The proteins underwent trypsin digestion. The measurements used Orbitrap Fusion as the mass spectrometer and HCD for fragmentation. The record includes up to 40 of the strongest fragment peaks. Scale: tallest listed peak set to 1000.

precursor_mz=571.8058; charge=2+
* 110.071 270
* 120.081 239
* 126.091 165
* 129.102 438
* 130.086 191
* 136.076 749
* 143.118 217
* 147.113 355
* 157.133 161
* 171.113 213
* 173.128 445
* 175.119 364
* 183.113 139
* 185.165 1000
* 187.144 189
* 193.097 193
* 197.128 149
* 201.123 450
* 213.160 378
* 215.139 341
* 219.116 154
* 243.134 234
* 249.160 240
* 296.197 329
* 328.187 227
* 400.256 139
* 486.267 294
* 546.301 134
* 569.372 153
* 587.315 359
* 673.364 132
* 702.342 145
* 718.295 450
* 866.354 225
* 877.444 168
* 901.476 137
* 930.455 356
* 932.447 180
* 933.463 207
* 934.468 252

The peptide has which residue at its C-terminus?
Lysine (K)

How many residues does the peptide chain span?
It contains 11 residues.

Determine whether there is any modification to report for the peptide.
No, nothing to report.

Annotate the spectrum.
y1-H2O = 129.102; y1-NH3 = 130.086; y1 = 147.113; a2 = 185.165; b2 = 213.160; b3 = 328.187; y6 = 587.315; y7 = 702.342; y9 = 930.455

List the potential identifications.
1) VLDIDPNAASK [0.99]

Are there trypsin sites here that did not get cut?
None were missed.

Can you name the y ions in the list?
y1, y6, y7 and y9.

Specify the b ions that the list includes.
b2 and b3.

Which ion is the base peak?
You are looking at a2 at m/z 185.165, which corresponds to the first 2 residues (VL), charge 1+, minus CO.